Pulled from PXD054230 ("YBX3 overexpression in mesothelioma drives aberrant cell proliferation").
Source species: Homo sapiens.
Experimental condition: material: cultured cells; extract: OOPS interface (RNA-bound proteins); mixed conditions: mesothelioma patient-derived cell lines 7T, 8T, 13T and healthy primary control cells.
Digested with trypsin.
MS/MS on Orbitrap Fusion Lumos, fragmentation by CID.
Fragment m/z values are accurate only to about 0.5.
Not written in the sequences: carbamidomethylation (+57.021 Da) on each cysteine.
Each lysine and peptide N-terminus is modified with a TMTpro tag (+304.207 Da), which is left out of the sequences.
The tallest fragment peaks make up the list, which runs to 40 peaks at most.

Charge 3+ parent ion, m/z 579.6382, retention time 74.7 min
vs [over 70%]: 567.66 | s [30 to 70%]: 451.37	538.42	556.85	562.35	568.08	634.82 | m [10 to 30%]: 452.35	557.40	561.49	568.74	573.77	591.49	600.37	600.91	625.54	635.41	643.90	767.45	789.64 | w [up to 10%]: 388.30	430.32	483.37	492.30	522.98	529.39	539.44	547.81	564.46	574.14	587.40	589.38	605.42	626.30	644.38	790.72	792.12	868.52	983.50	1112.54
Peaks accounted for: 451.37 [y1] | 538.42 [y2] | 556.85 [b6^2] | 600.37 [b7^2] | 625.54 [y3] | 591.49 [b7-H2O^2] | 573.77 [parent-H2O^3] | 767.45 [b3] | 547.81 [b6-H2O^2] | 483.37 [b5-H2O^2] | 868.52 [b4] | 492.30 [b5^2] | 983.50 [b5] | 539.44 [y2 isotope] | 1112.54 [b6]
Candidates:
- FWETDESSK (99%)
Calculated mass: 1735.8914 Da; Precursor error: +0.8 ppm; Explained intensity: 34%; Bonds covered: 6 of 8; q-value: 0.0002; Organism: Homo sapiens; Residues whose order the peaks leave open: F1-E3